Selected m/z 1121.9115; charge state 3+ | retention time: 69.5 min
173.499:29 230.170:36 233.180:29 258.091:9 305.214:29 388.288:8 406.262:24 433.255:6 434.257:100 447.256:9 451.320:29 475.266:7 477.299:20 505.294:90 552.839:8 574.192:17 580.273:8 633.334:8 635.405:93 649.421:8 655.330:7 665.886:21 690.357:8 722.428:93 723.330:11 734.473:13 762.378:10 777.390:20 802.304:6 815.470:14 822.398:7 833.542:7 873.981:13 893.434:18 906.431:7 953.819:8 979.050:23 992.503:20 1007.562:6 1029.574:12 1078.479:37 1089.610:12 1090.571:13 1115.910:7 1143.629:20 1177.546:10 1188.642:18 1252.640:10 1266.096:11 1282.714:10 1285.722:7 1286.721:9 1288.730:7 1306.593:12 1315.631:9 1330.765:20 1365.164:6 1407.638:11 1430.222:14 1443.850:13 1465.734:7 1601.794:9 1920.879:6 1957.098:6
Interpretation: (+304.21)-EAPC(+57.02)GSGDVETPLSTDIPERDVVPSK(+304.21) (confidence 99%)
Elemental formula: C131[13C]14H237N33[15N]4O51S
Error: -1.0 ppm
Neutral mass: 3362.713 Da
Order not fixed by the main ion series: P3-C4, G5-S6, G7-D8, P12-L13, S14-D16, P18-E19, R20-D21, P24-S25
Identified fragments:
173.499 29 unassigned
230.170 36 unassigned
233.180 29 unassigned
258.091 9 internal-PC(+57.02)
305.214 29 intact tag
388.288 8 unassigned
406.262 24 a1
433.255 6 unassigned
434.257 100 b1
447.256 9 unassigned
451.320 29 y1
475.266 7 unassigned
477.299 20 a2
505.294 90 b2
552.839 8 y7(2+)
574.192 17 internal-PC(+57.02)GSGD
580.273 8 unassigned
633.334 8 unassigned
635.405 93 y3
649.421 8 unassigned
655.330 7 unassigned
665.886 21 y9(2+)
690.357 8 unassigned
722.428 93 y10(2+)
723.330 11 unassigned
734.473 13 y4
762.378 10 b4
777.390 20 unassigned
802.304 6 unassigned
815.470 14 unassigned
822.398 7 unassigned
833.542 7 y5
873.981 13 y13(2+)
893.434 18 unassigned
906.431 7 b6
953.819 8 y24(3+)
979.050 23 y15(2+)
992.503 20 unassigned
1007.562 6 unassigned
1029.574 12 y16(2+)
1078.479 37 b8
1089.610 12 unassigned
1090.571 13 unassigned
1115.910 7 precursor-H2O(3+)
1143.629 20 y18(2+)
1177.546 10 b9
1188.642 18 unassigned
1252.640 10 unassigned
1266.096 11 b21(2+)
1282.714 10 unassigned
1285.722 7 unassigned
1286.721 9 unassigned
1288.730 7 unassigned
1306.593 12 b10
1315.631 9 b22(2+)
1330.765 20 y9
1365.164 6 b23(2+)
1407.638 11 b11
1430.222 14 y24(2+)
1443.850 13 y10
1465.734 7 y25(2+)
1601.794 9 unassigned
1920.879 6 b16
1957.098 6 y15

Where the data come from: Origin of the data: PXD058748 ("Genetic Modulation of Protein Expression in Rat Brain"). This one is from Rattus norvegicus. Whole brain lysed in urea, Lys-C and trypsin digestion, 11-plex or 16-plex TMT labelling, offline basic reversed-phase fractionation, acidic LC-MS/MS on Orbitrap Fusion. The sample: material: whole brain. Cleaved with trypsin. Acquired on Orbitrap Fusion with HCD.